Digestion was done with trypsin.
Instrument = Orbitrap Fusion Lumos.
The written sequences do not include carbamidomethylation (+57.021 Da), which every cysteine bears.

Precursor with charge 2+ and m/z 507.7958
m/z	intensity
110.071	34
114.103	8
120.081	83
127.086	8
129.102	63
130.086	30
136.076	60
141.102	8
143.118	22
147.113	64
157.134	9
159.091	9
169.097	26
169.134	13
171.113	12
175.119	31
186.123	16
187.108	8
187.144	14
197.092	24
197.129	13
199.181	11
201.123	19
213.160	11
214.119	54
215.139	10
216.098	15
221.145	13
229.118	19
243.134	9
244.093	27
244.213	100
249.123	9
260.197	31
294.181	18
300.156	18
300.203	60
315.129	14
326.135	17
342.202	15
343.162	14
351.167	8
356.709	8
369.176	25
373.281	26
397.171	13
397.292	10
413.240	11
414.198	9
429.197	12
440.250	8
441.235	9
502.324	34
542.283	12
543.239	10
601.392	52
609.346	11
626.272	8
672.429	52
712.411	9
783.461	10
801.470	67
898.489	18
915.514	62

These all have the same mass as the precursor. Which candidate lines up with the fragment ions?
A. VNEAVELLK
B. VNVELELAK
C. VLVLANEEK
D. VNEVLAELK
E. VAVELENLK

Candidate A, VNEAVELLK.

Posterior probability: 99%
Fragment matches:
- 147.113: y1
- 260.197: y2
- 373.281: y3
- 502.324: y4
- 601.392: y5
- 672.429: y6
- 801.470: y7
- 915.514: y8
- 214.119: b2
- 343.162: b3
- 414.198: b4
- 129.102: y1-18
- 130.086: y1-17
- 783.461: y7-18
- 898.489: y8-17
- 197.092: b2-17
- 326.135: b3-17
- 397.171: b4-17
- 186.123: a2
- 300.156: int EAV
- 315.129: int NEA
- 342.202: int VEL
- 413.240: int AVEL
- 429.197: int EAVE